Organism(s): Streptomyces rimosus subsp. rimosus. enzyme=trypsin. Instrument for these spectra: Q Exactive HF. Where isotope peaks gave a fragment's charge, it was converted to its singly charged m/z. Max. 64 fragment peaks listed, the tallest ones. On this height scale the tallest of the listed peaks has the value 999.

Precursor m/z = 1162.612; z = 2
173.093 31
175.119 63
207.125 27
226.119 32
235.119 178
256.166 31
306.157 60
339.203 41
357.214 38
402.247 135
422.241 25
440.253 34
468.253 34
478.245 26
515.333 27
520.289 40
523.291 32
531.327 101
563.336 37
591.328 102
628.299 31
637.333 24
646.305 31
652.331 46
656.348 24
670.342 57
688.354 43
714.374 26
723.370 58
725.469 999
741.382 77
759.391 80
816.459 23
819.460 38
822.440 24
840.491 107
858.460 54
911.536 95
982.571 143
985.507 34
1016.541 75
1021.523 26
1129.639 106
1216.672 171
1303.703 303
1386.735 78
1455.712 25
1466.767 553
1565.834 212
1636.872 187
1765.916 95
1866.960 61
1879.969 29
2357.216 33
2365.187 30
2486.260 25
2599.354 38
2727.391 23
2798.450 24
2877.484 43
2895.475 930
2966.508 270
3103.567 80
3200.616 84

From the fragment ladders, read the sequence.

The precursor ion at m/z 1162.612 carries charge 2+, so its neutral mass is 2323.209 Da.

y ions read from the C-terminal end; the starting point is water plus a proton (19.018):
y1 175.119: +156.101 = R
y? 402.247: +227.128 = a gap that fits A + R, or L/I + N, or Q + V (order open)
y? 515.333: +113.086 = L/I
y? 725.469: +210.136 = a gap that fits L/I + P (order open)
y? 840.491: +115.022 = D
y? 911.536: +71.045 = A
y? 982.571: +71.035 = A
y? 1129.639: +147.068 = F
y? 1216.672: +87.033 = S
y? 1303.703: +87.031 = S
y? 1466.767: +163.064 = Y
y? 1565.834: +99.067 = V
y? 1636.872: +71.038 = A
y? 1765.916: +129.044 = E
y? 1866.960: +101.044 = T
Last y ion to whole peptide (MH+): 457.26 = a gap, left open

Here is the b series, read from the N-terminus and starting from a proton (1.007):
b? 256.166: +255.159 = a gap that fits R + V (order open)
b? 357.214: +101.048 = T
b? 688.354: +331.140 = a gap, left open
b? 759.391: +71.037 = A
b? 858.460: +99.069 = V
b? 1021.523: +163.063 = Y

Across the two ladders, b 357.214 to the complement of y 1866.960: 101.05 = T

Partial sequence: [gap 255.159]TTTEAVYSSFAAD[gap 210.136]L[gap 227.128]R. L = Leu or Ile.

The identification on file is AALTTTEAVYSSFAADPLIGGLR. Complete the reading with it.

255.159 Da is AAL, whose residues add up to 255.158.
210.136 Da is PL, whose residues add up to 210.137.
227.128 Da is GGL, whose residues add up to 227.127.
Whole peptide: calculated 2323.206 Da, measured 2323.209.

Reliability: 99%
What each peak is:
175.12	y1
256.17	b3
339.20	b4-H2O
357.21	b4
402.25	y4
440.25	b5-H2O
515.33	y5
670.34	b7-H2O
688.35	b7
725.47	y7
741.38	b8-H2O
759.39	b8
840.49	y8
858.46	b9
911.54	y9
982.57	y10
1021.52	b10
1129.64	y11
1216.67	y12
1303.70	y13
1466.77	y14
1565.83	y15
1636.87	y16
1765.92	y17
1866.96	y18